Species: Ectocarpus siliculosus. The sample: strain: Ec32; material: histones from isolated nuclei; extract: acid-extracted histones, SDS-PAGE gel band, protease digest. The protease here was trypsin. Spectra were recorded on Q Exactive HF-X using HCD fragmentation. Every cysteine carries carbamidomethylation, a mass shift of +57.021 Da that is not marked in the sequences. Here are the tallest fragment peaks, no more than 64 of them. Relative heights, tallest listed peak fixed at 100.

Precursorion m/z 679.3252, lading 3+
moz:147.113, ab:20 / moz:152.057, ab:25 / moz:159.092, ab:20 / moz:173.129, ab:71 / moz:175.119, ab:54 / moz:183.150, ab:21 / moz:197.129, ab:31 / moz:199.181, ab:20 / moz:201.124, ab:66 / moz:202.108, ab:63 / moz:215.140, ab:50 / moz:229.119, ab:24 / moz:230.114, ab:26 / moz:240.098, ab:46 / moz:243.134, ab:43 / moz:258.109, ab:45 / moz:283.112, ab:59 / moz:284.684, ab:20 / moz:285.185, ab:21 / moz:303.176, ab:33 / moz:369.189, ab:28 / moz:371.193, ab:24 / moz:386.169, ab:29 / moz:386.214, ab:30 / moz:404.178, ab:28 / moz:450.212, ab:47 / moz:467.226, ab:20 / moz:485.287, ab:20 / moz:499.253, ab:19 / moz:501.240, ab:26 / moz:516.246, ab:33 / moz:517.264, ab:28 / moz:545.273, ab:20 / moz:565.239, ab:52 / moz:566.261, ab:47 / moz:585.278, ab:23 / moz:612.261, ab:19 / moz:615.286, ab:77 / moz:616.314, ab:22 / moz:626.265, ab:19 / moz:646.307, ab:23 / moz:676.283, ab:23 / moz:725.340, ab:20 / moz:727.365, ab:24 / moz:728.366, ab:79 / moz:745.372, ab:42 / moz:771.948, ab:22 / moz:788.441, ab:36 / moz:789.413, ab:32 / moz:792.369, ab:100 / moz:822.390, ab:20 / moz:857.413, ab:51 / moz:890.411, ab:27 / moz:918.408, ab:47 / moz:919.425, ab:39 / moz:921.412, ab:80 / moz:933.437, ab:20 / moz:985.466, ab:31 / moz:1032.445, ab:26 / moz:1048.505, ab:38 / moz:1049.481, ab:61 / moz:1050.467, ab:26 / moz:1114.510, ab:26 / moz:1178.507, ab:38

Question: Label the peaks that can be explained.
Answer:
173.13 a2
175.12 y1
201.12 b2
230.11 int SAA
303.18 y3
371.19 int IEQ
386.21 y4-CH4SO
450.21 y4
499.25 b6-H2O
501.24 y5-CH4SO
517.26 b6
565.24 y5
615.29 y6-CH4SO
646.31 y11++
727.37 b8-H2O
728.37 y7-CH4SO
745.37 b8
792.37 y7
822.39 y15-H2O++
857.41 y8-CH4SO
918.41 y17++
921.41 y8
985.47 y9-CH4SO
1032.45 y9-NH3
1049.48 y9
1114.51 y10-CH4SO
1178.51 y10

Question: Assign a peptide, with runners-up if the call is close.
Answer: LSSSAAVEIEQELNDM[Oxidation]GAR, probability 99%